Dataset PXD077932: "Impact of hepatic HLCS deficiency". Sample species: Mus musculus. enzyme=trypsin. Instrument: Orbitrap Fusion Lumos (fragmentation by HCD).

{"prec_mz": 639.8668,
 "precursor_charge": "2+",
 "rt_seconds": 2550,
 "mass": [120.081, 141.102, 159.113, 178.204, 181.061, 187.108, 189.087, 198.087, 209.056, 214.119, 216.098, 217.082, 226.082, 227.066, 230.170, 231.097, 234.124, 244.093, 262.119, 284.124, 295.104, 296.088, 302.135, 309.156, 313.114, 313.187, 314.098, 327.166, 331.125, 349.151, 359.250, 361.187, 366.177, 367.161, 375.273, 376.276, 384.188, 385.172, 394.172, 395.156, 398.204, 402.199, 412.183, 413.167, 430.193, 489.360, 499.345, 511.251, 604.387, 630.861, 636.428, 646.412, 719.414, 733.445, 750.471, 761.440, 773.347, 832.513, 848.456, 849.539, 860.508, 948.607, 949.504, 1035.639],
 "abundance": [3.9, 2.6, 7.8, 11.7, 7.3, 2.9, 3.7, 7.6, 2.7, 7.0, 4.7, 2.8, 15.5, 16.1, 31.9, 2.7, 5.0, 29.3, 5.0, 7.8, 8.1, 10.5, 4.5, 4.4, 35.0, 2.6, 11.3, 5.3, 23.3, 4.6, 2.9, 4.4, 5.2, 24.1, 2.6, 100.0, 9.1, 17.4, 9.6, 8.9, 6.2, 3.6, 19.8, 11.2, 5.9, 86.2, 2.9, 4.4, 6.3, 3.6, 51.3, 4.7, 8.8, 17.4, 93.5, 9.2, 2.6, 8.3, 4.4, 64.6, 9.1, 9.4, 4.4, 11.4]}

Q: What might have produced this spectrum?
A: QDSVVNFLK[+229.1629]
Posterior probability: 99%
Could also be: -

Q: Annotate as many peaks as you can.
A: imm(F) at 120.081, int SV-CO at 159.113, int SV at 187.108, int VN at 214.119, a2+ at 216.098, b2-H2O+ at 226.082, b2-NH3+ at 227.066, cleaved tag at 230.170, int NF-CO at 234.124, b2+ at 244.093, int NF at 262.119, int DSV-H2O at 284.124, int DSV at 302.135, b3-H2O+ at 313.114, int VVN at 313.187, b3-NH3+ at 314.098, b3+ at 331.125, y1-NH3+ at 359.250, int VNF at 361.187, y1+ at 376.276, a4+ at 402.199, b4-H2O+ at 412.183, b4-NH3+ at 413.167, b4+ at 430.193, y2+ at 489.360, b5-H2O+ at 511.251, precursor-H2O++ at 630.861, y3+ at 636.428, y4-NH3+ at 733.445, y4+ at 750.471, b7-NH3+ at 773.347, y5-NH3+ at 832.513, y5+ at 849.539, y6+ at 948.607, y7+ at 1035.639

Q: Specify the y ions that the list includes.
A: y1, y2, y3, y4, y5, y6 and y7.

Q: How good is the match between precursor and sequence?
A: The deviation from the calculated m/z of 639.8664 is +0.6 ppm.

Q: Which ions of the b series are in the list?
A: b2, b3 and b4.

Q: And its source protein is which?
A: Carnitine O-acetyltransferase (Crat, P47934), residues 187 to 195.